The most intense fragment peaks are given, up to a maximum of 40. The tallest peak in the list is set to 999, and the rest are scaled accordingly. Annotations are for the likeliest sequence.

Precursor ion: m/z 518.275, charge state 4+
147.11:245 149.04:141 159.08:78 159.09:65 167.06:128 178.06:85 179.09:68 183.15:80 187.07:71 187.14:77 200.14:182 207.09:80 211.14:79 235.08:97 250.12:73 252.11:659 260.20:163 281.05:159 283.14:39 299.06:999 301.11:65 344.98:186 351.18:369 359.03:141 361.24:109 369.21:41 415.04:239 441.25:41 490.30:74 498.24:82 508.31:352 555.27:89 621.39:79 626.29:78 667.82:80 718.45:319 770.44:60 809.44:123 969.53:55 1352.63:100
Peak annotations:
ion	m/z
b2	252.11
b3	351.18
y4	508.31
y6	718.45
y1	147.11
y2	260.20
y3	361.24
b12	1352.63
b5	555.27
b4	498.24
internal PL-CO	183.15
b12-H2O^2+	667.82
y5	621.39
internal PL	211.14
b11^2+	626.29
internal GT	159.08
y4-H2O	490.30
internal GE	187.07
internal GTPL	369.21
Rank 1: [Carbamidomethyl]-GHVFGEEQRPGTPLFTIK
ID confidence: moderate, 65%
Next best: GH[Carbamidomethyl]VFGEEQRPGTPLFTIK - very weak, 5%
Localization is not certain.
Observed mass: 2069.071 Da

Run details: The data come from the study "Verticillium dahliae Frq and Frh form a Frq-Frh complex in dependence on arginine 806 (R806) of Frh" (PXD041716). Taxon: Verticillium dahliae JR2. Sample conditions: strain: JR2; material: mycelium; medium: simulated xylem medium; time: 2 days; extract: GFP pull-down eluate. Digestion enzyme: trypsin. Mass spectrometer: Q Exactive HF. Charge deconvolution was applied to those fragments whose charge was readable.